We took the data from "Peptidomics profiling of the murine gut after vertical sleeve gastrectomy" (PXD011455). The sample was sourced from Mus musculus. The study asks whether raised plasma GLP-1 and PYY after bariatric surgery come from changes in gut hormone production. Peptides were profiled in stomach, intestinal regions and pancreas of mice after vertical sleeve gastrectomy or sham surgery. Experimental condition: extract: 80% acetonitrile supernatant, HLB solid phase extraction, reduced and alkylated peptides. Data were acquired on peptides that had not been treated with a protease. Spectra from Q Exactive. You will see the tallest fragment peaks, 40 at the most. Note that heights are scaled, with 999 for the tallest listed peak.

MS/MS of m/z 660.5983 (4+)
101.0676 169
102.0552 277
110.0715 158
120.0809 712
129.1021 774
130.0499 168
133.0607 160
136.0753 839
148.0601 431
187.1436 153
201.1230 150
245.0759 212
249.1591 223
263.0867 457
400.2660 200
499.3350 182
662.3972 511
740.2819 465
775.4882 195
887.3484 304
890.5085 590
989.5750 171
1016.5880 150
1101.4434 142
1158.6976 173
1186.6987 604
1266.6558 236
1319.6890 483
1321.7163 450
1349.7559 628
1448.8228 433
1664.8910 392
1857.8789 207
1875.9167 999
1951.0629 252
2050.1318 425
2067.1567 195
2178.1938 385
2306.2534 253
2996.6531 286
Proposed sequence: KDIRKFLDGIYVSEKGTVQQADE
Confidence in the match: firm, 99%
Other contenders: nothing close
PTMs: none
Monoisotopic mass: 2638.3602 Da
Backbone bonds with an ion: 11 of 22
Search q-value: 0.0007
Measured neutral mass: 2638.364 Da
Residues whose order the peaks leave open: K1-D8, G9-I10, S13-E14, K15-T17
Peak annotations: imm. Y 136.0753 | imm. F 120.0809 | b11 1349.7559 | b10 1186.6987 | y2 263.0867 | b12 1448.8228 | y1 148.0601 | b18 2050.1318 | b14 1664.8910 | b19 2178.1938 | imm. E 102.0552 | b20 2306.2534 | b17 1951.0629 | y2-H2O 245.0759 | a10 1158.6976 | y1-H2O 130.0499 | b8 1016.5880 | int. TV 201.1230